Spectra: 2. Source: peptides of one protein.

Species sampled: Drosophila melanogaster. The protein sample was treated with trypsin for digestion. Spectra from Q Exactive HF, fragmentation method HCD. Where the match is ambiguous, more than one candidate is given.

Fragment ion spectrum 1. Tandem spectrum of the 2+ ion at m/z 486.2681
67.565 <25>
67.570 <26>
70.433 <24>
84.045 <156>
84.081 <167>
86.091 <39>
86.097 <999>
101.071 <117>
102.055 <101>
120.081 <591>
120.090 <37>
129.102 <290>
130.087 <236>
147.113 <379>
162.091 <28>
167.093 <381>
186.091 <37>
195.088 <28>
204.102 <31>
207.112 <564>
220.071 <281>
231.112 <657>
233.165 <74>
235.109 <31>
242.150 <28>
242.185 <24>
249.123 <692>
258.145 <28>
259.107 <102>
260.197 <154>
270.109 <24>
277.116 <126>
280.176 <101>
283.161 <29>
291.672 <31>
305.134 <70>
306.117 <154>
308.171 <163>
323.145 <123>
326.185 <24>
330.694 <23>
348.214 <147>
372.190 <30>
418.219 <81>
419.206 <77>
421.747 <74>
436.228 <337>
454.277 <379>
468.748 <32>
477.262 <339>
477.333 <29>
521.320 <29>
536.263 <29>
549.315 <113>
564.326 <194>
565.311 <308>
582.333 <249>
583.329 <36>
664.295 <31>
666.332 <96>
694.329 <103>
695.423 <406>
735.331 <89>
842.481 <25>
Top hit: EFLQH(+57.02)IK
ID confidence: highly likely
Labelled peaks: 86.10: immonium L/I, 249.12: a2, 120.08: immonium F, 695.42: y5, 147.11: y1, 454.28: y3, 477.26: prec-H2O(2+), 436.23: internal LQH(+57.02), 565.31: y4-NH3, 129.10: y1-H2O, 582.33: y4, 130.09: y1-NH3, 564.33: y4-H2O, 84.08: immonium K-NH3, 308.17: internal H(+57.02)I, 84.05: immonium E-H2O, 260.20: y2, 348.21: y5(2+), 277.12: b2, 323.15: internal QH(+57.02), 101.07: immonium Q, 549.32: internal LQH(+57.02)I, 694.33: b5-H2O, 259.11: b2-H2O, 102.06: a1, 280.18: internal H(+57.02)I-CO, 421.75: y6(2+), 291.67: y4(2+), 372.19: b3-H2O, 283.16: y4-NH3(2+), 242.15: internal LQ, 842.48: y6, 242.19: y2-H2O

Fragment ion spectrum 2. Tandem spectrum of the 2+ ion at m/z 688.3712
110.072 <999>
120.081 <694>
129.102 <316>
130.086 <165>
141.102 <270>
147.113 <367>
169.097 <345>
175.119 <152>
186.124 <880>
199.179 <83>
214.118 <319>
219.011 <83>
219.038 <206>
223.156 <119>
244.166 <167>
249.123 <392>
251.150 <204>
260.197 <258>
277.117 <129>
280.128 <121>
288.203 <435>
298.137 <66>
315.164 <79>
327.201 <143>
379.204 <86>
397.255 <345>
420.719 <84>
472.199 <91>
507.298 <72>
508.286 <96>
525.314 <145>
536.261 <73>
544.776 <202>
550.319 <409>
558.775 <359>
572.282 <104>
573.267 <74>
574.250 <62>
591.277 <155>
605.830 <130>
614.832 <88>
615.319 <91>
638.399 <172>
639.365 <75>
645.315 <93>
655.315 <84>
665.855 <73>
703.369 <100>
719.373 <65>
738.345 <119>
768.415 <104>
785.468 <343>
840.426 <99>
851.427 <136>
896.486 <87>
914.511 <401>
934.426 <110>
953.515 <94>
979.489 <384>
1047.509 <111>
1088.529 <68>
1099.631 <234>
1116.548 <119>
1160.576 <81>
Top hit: FEK(+57.02)EFLQHIK
ID confidence: highly likely
Labelled peaks: 110.07: immonium H, 120.08: immonium F, 550.32: y8(2+), 914.51: y7, 249.12: a2, 979.49: b7, 147.11: y1, 558.78: b8(2+), 397.26: y3, 785.47: y6, 129.10: y1-H2O, 260.20: y2, 1099.63: y8, 251.15: internal HI, 638.40: y5, 130.09: y1-NH3, 591.28: b4, 525.31: y4, 851.43: b6, 605.83: y9-H2O(2+), 277.12: b2, 223.16: internal HI-CO, 738.35: b5, 1116.55: b8, 508.29: y4-NH3, 615.32: b9(2+), 614.83: y9(2+), 315.16: internal EK(+57.02), 573.27: b4-H2O, 574.25: b4-NH3

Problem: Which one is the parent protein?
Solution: ATP synthase subunit alpha, mitochondrial (blw, P35381).

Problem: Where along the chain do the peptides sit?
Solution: FEKEFLQHIK (506-515), EFLQHIK (509-515).

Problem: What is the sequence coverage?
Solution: Residues covered: 10; residues in the protein: 552; coverage: 2%.